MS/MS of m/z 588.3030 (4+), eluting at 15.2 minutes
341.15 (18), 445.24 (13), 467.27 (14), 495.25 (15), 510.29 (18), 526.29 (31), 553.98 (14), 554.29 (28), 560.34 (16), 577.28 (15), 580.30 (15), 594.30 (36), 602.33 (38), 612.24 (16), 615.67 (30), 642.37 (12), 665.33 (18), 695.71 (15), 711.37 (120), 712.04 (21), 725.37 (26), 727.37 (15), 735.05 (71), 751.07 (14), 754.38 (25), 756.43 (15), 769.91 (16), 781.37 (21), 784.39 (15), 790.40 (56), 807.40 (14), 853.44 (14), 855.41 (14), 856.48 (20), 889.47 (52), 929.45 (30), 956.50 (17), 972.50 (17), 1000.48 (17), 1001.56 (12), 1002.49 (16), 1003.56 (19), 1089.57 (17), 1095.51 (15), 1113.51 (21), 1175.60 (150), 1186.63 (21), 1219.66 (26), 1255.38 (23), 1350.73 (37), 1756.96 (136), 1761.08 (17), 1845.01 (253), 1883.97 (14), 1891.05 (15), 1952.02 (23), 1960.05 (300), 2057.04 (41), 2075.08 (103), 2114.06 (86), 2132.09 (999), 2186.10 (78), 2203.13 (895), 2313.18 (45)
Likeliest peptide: FAGDDAPRAVFPSIVGRPRHQG
Confidence in the match: high, 90%
Runners-up: none
Modified residues: none | Formula: C104H160N34O29 | Error: -11.1 ppm | Intensity explained: 80% | Backbone bonds with an ion: 10 of 21 | Order not fixed by the main ion series: A6-V10, P12-S13, I14-R17, P18-R19, H20-G22
Peak identities:
341.15 → y(3)
445.24 → y(8)-17(2+)
510.29 → y(9)(2+)
577.28 → y(5)-17
594.30 → y(5)
602.33 → y(11)(2+)
615.67 → y(17)(3+)
711.37 → y(20)(3+)
735.05 → y(21)(3+)
790.40 → y(7)-17
889.47 → y(8)-17
1000.48 → b(10)
1089.57 → y(10)-17
1175.60 → p(2+)
1186.63 → y(11)-17
1350.73 → y(12)
1845.01 → y(17)
1960.05 → y(18)
2057.04 → y(19)-18
2075.08 → y(19)
2114.06 → y(20)-18
2132.09 → y(20)
2186.10 → y(21)-17
2203.13 → y(21)

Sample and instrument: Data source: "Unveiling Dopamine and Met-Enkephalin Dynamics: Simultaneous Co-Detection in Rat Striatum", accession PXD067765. Material from Rattus norvegicus was analysed. The sample: material: striatal slice releasate; extract: C18 microbead capture. The peptides were not produced by a protease digestion step. The data come from timsTOF Pro 2.